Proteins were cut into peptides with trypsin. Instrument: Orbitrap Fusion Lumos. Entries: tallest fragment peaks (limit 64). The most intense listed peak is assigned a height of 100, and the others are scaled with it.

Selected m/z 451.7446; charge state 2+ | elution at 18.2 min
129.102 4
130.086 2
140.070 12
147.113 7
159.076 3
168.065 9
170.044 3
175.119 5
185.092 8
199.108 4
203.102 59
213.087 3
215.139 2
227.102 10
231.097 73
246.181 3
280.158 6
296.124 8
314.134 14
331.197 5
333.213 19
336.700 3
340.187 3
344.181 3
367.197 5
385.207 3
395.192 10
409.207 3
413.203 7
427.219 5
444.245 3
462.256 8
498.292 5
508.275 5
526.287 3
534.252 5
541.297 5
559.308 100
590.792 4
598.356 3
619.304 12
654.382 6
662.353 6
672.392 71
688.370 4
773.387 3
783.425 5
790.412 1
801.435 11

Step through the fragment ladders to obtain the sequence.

The neutral mass of the precursor (m/z 451.7446, 2+) is 901.475 Da.

y ladder, starting at 19.018 for water plus a proton, read from the C-terminus:
y1 147.113: +128.095 = K
y2 246.181: +99.068 = V
y3 333.213: +87.032 = S
y4 462.256: +129.043 = E
y5 559.308: +97.052 = P
y6 672.392: +113.084 = L/I
y7 801.435: +129.043 = E
Difference between MH+ and the last y ion: 101.05 = T

From the N-terminus, the b series, with one proton (1.007) as its origin:
b2 231.097: +230.090 = maybe E + T, or M + V; order not shown
b3 344.181: +113.084 = L/I

Calculated mass 901.476 Da; matched peptide TELPESVK. The steps do not tell L from I, so the letters chosen there are not shown by the ladders.

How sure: 0.99
Peak annotations:
- y1, 147.11
- y2, 246.18
- y3, 333.21
- y4, 462.26
- y5, 559.31
- y5++, 280.16
- y6, 672.39
- y6++, 336.70
- y7, 801.44
- b2, 231.10
- b3, 344.18
- y1-H2O, 129.10
- y1-NH3, 130.09
- y4-H2O, 444.25
- y5-H2O, 541.30
- y6-H2O, 654.38
- y7-H2O, 783.43
- b2-H2O, 213.09
- a2, 203.10
- int(PE-CO), 199.11
- int(PE), 227.10
- int(PES-H2O), 296.12
- int(PES), 314.13
- int(ELP), 340.19
- int(PESV), 413.20
- int(LPES), 427.22